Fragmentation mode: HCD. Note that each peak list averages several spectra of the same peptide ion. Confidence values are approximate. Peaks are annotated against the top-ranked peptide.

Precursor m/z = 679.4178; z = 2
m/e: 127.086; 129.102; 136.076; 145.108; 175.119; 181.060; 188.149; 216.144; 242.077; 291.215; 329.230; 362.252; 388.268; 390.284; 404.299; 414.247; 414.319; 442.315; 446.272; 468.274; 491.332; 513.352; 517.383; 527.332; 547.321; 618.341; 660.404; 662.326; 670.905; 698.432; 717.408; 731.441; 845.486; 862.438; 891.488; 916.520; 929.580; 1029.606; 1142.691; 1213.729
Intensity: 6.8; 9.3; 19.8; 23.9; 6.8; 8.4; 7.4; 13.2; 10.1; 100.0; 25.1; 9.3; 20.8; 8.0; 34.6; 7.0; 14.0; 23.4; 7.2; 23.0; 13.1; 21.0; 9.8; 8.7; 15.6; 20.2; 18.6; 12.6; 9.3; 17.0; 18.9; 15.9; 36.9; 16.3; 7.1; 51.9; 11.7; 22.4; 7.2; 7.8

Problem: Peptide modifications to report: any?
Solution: Yes, modified as follows: an iTRAQ 4-plex tag on the N-terminus.

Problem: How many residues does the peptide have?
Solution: Residue count: 12.

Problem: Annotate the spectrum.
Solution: 145.108: intact tag, 175.119: y1, 188.149: a1, 216.144: b1, 329.230: b2, 414.319: a3, 442.315: b3, 446.272: y4, 513.352: b4, 547.321: y5, 660.404: y6, 670.905: precursor-NH3++, 698.432: b6, 731.441: y7, 845.486: y8, 916.520: y9, 1029.606: y10, 1142.691: y11

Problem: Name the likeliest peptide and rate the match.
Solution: (+144.10)-ALLANALTSALR
Probability correct: 99%
Lower-ranked matches: none found

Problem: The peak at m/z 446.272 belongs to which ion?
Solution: Assignment for m/z 446.272: y4, i.e. the last 4 residues (SALR), charge 1+.

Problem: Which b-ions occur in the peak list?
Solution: b1, b2, b3, b4 and b6.

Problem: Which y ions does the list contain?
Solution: y1, y4, y5, y6, y7, y8, y9, y10 and y11.